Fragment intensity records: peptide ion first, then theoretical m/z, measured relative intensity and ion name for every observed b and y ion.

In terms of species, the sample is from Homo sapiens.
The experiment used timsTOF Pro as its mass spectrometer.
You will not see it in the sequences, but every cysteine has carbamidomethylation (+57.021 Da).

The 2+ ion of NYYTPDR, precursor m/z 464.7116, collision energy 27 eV
278.114 41 b2
387.199 65 y3
441.177 49 b3
488.246 78 y4
651.310 100 y5
814.373 40 y6

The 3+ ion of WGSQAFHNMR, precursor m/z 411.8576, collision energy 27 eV
279.134 100 y4++
306.159 24 y2
352.668 40 y5++
388.187 39 y6++
420.202 49 y3
495.732 44 y8++
530.227 27 b9++
557.261 27 y4
704.330 32 y5
775.367 46 y6
903.425 44 y7

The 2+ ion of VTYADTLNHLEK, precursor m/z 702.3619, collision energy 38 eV
640.341 100 y5
651.298 58 b6
753.425 90 y6
764.383 68 b7
854.473 42 y7
969.500 55 y8
1040.537 99 y9
1203.600 95 y10
1304.648 26 y11

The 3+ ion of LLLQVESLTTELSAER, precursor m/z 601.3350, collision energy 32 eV
227.175 63 b2
304.162 48 y2
340.259 77 b3
375.199 60 y3
403.206 79 y7++
462.231 70 y4
468.318 40 b4
567.386 29 b5
575.315 100 y5
696.429 35 b6
704.357 89 y6
783.461 44 b7
805.405 46 y7
906.453 29 y8
1019.537 42 y9

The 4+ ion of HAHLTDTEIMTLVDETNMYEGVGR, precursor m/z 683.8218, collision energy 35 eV
388.230 71 y4
453.209 41 b8++
509.751 58 b9++
517.273 100 y5
560.294 9 b5
575.271 66 b10++
625.795 39 b11++
675.321 53 b6
680.336 37 y6
682.337 50 b12++
776.369 28 b7
811.377 99 y7
905.411 21 b8
925.420 58 y8
1018.495 50 b9
1026.467 19 y9
1029.479 22 y18++
1108.504 31 b19++
1155.510 23 y10
1270.537 32 y11
1363.667 22 b12

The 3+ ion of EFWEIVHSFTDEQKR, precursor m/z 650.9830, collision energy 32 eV
277.118 66 b2
462.233 35 y7++
560.315 48 y4
574.278 100 y9++
623.812 69 y10++
675.342 67 y5
680.354 56 y11++
705.324 84 b5
744.876 55 y12++
776.390 34 y6
837.915 67 y13++
888.915 86 b14++
1010.490 62 y8
1147.549 48 y9

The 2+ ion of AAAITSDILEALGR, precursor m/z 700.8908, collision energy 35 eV
214.119 50 b3
232.140 27 y2
327.203 14 b4
345.224 27 y3
416.262 33 y4
428.250 15 b5
545.304 33 y5
630.309 29 b7
658.388 85 y6
743.393 18 b8
771.472 36 y7
856.477 28 b9
886.499 59 y8
973.531 85 y9
985.520 23 b10
1056.557 24 b11
1074.579 100 y10
1169.641 32 b12
1187.663 23 y11
1258.700 16 y12

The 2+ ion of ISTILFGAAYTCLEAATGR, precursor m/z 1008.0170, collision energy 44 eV
333.188 100 y3
415.255 88 b4
475.262 64 y5
675.408 71 b6
732.429 76 b7
877.420 42 y8
978.467 44 y9
1340.626 39 y13

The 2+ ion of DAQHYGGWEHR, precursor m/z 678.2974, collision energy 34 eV
312.178 20 y2
441.220 38 y3
452.189 29 b4
615.252 49 b5
627.300 29 y4
672.274 31 b6
684.321 25 y5
729.295 23 b7
741.343 86 y6
904.406 100 y7
915.374 29 b8
1041.465 53 y8
1044.417 34 b9
1181.476 15 b10

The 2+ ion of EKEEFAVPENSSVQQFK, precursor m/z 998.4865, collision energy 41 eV
516.230 72 b4
734.336 42 b6
823.431 100 y7
833.404 67 b7
1059.499 53 b9
1163.569 42 y10
1262.638 38 y11
1333.675 52 y12

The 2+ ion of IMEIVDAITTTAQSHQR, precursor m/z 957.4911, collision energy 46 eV
245.132 50 b2
303.178 18 y2
374.174 65 b3
440.236 27 y3
487.258 34 b4
527.268 23 y4
586.327 58 b5
655.327 28 y5
701.354 34 b6
726.364 100 y6
772.391 73 b7
827.412 59 y7
885.475 31 b8
928.460 44 y8
986.523 20 b9
1029.507 91 y9
1142.591 26 y10
1188.618 23 b11
1213.628 30 y11
1328.655 27 y12
1427.724 40 y13
1540.808 13 y14
1669.850 13 y15

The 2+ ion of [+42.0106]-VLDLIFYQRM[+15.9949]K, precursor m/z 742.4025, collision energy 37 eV
370.197 92 b3
483.281 91 b4
596.365 53 b5
743.434 56 b6
888.440 100 y6
1001.524 23 y7
1114.608 61 y8

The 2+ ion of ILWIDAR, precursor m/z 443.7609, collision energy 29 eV
246.156 65 y2
361.183 68 y3
474.267 99 y4
660.346 92 y5
773.430 100 y6

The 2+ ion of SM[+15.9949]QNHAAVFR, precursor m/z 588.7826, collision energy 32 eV
235.075 45 b2
322.187 52 y2
363.133 62 b3
421.256 72 y3
492.293 74 y4
563.330 26 y5
614.235 29 b5
685.272 100 b6
700.389 55 y6
756.309 45 b7
814.432 44 y7
855.378 48 b8
942.490 40 y8